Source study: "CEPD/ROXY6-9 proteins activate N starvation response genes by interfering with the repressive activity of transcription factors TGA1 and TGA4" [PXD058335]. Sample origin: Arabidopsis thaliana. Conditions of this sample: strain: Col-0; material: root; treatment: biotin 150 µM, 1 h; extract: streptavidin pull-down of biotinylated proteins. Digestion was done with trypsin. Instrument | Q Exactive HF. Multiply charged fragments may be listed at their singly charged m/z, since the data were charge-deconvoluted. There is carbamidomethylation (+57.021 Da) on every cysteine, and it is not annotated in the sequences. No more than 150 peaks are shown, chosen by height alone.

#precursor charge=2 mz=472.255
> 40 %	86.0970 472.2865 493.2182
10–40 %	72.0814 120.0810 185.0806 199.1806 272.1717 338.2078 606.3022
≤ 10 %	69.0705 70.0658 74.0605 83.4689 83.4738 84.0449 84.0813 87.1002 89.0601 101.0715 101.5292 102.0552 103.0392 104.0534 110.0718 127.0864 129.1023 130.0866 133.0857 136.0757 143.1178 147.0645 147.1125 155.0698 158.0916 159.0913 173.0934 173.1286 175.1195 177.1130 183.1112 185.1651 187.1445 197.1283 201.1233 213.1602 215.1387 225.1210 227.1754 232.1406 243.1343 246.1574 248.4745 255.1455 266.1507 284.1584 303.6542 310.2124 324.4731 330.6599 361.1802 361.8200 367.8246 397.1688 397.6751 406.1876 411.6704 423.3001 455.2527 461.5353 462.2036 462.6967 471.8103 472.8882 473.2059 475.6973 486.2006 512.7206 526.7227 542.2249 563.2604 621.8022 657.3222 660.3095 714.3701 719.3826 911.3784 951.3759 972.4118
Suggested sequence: [Gln->pyro-Glu]-QILISCAR
Confidence: 99%
Modified residues: cyclisation to pyroglutamate on the N-terminus
Formula: C40H70N12O12S
Monoisotopic mass: 942.4957 Da
Intensity explained: 50%
Cleavages seen: 6 of 7
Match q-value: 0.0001
Residues whose order the peaks leave open: Q1-I2
Fragment matches: 84.0449 [a1+], 86.0970 [imm. L/I], 87.1002 [imm. L/I 13C], 101.0715 [imm. Q], 158.0916 [y1-NH3+], 173.1286 [int(IS-CO)], 175.1195 [y1+], 183.1112 [int(IS-H2O)], 197.1283 [a2+], 199.1806 [int(IL-CO)], 201.1233 [int(IS)], 225.1210 [b2+], 227.1754 [int(IL)], 246.1574 [y2+], 303.6542 [y5++], 310.2124 [a3+], 338.2078 [b3+], 406.1876 [y3+], 493.2182 [y4+], 606.3022 [y5+], 719.3826 [y6+]